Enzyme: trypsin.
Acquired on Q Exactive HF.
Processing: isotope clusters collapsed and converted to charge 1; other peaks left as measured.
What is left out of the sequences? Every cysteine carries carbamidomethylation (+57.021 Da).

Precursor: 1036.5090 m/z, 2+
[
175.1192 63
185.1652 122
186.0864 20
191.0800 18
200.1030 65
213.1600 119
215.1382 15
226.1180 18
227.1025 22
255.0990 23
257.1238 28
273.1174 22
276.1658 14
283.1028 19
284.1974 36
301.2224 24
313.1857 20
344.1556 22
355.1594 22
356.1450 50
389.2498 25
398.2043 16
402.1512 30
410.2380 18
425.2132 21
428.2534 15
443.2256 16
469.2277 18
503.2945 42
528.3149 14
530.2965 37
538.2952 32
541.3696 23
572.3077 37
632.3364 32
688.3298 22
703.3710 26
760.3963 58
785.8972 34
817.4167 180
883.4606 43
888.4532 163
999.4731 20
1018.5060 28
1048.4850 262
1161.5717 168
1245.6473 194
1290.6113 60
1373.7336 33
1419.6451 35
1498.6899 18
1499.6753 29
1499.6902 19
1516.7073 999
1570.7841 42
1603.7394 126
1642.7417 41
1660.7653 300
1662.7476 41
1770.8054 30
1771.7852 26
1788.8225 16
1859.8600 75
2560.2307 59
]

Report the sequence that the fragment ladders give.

Precursor neutral mass is 2071.003 Da (m/z 1036.5090, charge state 2+).

y series from the C-terminal end, starting value H2O + H+ (19.018):
y1 175.1192: +156.1014 = R
y3 389.2498: +214.1306 = possibly L/I + T (order not shown)
y4 503.2945: +114.0447 = N
y5 632.3364: +129.0419 = E
y6 703.3710: +71.0346 = A
y7 760.3963: +57.0253 = G
y8 817.4167: +57.0204 = G
y9 888.4532: +71.0365 = A
y10 1048.4850: +160.0318 = C(+57.02)
y11 1161.5717: +113.0867 = L/I
y12 1290.6113: +129.0396 = E
y13 1419.6451: +129.0338 = E
y14 1516.7073: +97.0622 = P
y15 1603.7394: +87.0321 = S
y16 1660.7653: +57.0259 = G
y17 1788.8225: +128.0572 = Q
y18 1859.8600: +71.0375 = A
MH+ exceeds the last y ion by 212.15, corresponding to possibly L/I + V (order not shown)

From the N-terminus, the b series, with one proton (1.007) as its origin:
b2 213.1600: +212.1527 = possibly L/I + V (order not shown)
b3 284.1974: +71.0374 = A

Reading, N- to C-terminus: [212.1527]AQGSPEELCAGGAEN[214.1306]R (unresolved stretches are given as masses). L = Leu or Ile.

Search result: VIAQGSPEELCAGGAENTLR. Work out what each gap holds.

The gap of 212.1527 is VI, calculated 212.152.
The gap of 214.1306 is TL, calculated 214.132.
Total: 2071.000 Da calculated, 2071.003 Da from the precursor.

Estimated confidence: confident, 99%
Fragment ions: 175.1192 (y1), 185.1652 (a2), 186.0864 (int QG), 200.1030 (int AQ), 213.1600 (b2), 215.1382 (int TL), 227.1025 (int PE), 257.1238 (int AQG), 273.1174 (int QGS), 284.1974 (b3), 313.1857 (int IAQ), 344.1556 (int AQGS), 356.1450 (int PEE), 389.2498 (y3), 469.2277 (int PEEL), 503.2945 (y4), 538.2952 (b6-H2O), 632.3364 (y5), 703.3710 (y6), 760.3963 (y7), 817.4167 (y8), 888.4532 (y9), 1048.4850 (y10), 1161.5717 (y11), 1290.6113 (y12), 1419.6451 (y13), 1498.6899 (y14-H2O), 1499.6753 (y14-NH3), 1499.6902 (y14-H2O isotope), 1516.7073 (y14), 1603.7394 (y15), 1642.7417 (y16-H2O), 1660.7653 (y16), 1770.8054 (y17-H2O), 1771.7852 (y17-NH3), 1788.8225 (y17), 1859.8600 (y18)